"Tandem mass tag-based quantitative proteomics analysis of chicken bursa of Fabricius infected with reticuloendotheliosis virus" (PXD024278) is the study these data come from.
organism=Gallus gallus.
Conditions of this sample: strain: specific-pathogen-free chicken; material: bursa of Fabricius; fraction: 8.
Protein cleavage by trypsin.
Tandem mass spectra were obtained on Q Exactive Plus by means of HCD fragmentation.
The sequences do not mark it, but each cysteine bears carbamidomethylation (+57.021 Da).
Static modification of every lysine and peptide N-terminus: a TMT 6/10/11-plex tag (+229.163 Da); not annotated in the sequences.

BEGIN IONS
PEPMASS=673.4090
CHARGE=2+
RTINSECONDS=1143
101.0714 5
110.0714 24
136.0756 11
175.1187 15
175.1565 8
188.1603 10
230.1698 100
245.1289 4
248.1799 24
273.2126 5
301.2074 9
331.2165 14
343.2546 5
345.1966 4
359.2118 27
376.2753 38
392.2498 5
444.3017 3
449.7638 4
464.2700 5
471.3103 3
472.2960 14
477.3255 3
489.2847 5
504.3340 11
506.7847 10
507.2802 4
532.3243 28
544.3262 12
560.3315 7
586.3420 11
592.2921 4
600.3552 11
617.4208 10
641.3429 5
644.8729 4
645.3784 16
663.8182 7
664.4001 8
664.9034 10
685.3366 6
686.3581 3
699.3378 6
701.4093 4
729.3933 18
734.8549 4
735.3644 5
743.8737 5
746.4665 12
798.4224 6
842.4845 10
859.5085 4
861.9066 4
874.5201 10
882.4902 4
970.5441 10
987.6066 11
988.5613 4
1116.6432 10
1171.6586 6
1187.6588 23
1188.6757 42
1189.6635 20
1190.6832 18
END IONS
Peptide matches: {"ELQELQK": "70%", "LEQEIQK": "25%"}
The evidence is split between these peptides.
Neutral mass: 1344.803 Da
Annotation (best match):
376.2753 → y1
504.3340 → y2
617.4208 → y3
746.4665 → y4
874.5201 → y5
987.6066 → y6
359.2118 → b1
472.2960 → b2
600.3552 → b3
729.3933 → b4
842.4845 → b5
970.5441 → b6
331.2165 → a1
444.3017 → a2
664.4001 → prec-H2O^2
664.9034 → prec-NH3^2
101.0714 → immonium Q
230.1698 → intact tag